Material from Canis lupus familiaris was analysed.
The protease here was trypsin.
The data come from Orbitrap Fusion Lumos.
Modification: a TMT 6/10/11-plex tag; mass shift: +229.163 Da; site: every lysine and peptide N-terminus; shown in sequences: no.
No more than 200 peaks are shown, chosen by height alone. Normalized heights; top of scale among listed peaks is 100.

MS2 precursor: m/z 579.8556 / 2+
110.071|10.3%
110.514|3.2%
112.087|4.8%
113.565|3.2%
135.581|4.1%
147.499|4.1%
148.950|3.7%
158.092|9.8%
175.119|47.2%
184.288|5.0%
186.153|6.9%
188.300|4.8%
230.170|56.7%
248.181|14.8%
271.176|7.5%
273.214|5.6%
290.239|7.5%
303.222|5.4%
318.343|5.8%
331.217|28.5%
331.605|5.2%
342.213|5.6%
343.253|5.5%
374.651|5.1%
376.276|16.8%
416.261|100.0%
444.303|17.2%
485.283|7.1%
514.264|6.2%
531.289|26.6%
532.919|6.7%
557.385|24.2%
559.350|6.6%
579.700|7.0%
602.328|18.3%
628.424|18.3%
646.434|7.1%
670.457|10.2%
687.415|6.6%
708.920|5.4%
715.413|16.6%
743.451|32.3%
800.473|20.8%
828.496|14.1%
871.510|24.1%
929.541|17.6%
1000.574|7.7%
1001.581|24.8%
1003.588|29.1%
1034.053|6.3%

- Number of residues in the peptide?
  9 amino acid residues.

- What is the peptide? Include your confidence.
  TILAN[+0.9840]GALR
Est. probability: 99%
Other contenders: nothing close

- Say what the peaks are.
  416.261 y4, 230.170 cleaved tag, 175.119 y1, 743.451 b5, 331.217 b1, 531.289 y5, 557.385 b3, 871.510 b7, 800.473 b6, 628.424 b4, 602.328 y6, 444.303 b2, 715.413 y7, 828.496 y8, 158.092 y1-NH3, 271.176 y2-NH3, 514.264 y5-NH3, 342.213 y3-NH3, 303.222 a1, 112.087 R-NH3 immonium

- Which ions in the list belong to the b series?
  b1, b2, b3, b4, b5, b6 and b7.

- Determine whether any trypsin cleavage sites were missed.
  No missed sites.